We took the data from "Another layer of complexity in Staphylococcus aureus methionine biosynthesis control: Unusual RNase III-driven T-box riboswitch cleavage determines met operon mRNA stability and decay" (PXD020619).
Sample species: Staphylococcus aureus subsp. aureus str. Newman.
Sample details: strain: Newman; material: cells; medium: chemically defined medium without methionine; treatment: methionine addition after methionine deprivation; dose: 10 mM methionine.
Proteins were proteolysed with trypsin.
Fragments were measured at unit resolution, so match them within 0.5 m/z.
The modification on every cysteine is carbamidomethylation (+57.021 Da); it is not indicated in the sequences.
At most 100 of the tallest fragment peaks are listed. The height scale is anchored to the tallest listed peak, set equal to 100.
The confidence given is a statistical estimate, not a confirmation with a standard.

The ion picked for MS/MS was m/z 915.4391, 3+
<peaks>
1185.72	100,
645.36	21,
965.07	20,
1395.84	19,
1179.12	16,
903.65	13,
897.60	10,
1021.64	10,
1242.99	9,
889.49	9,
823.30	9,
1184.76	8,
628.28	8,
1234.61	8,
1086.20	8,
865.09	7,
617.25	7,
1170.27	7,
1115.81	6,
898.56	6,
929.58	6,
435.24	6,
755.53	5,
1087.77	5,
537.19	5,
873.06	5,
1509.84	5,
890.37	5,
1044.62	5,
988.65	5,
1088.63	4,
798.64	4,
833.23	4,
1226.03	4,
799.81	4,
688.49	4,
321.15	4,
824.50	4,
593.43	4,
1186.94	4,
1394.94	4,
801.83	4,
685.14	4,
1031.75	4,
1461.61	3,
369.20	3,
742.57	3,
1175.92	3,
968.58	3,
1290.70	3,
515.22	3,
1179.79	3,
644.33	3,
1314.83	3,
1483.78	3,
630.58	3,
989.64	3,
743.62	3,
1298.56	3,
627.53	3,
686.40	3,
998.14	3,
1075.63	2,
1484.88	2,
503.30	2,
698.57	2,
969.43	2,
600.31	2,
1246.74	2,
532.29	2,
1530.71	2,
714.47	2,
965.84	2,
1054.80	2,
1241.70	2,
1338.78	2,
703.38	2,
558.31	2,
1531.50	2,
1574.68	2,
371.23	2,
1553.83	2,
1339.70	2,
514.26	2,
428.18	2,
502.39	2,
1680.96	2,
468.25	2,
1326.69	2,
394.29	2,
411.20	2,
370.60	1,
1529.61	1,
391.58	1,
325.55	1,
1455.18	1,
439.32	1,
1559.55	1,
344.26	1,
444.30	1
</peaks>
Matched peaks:
- 823.30: y22-H2O^3
- 865.09: y15^2
- 929.58: y16^2
- 965.07: y17^2
- 1021.64: y18^2
- 1044.62: y9
- 1086.20: y19^2
- 1242.99: y22^2
Candidate: QMQGEEIAEEDLQKAQEQAQAIEK
Certainty: 0.99
Modifications: none
Chemical formula: C113H186N32O45S
Calculated mass: 2743.2971 Da
Precursor error: -0.6 ppm
Protein: UPF0342 protein NWMN_1737 (NWMN_1737, A6QI27)
Location: 56-79
Measured neutral mass: 2743.295 Da
Order taken from the database: Q1-M2, Q3-E5, E10-A15, Q16-K24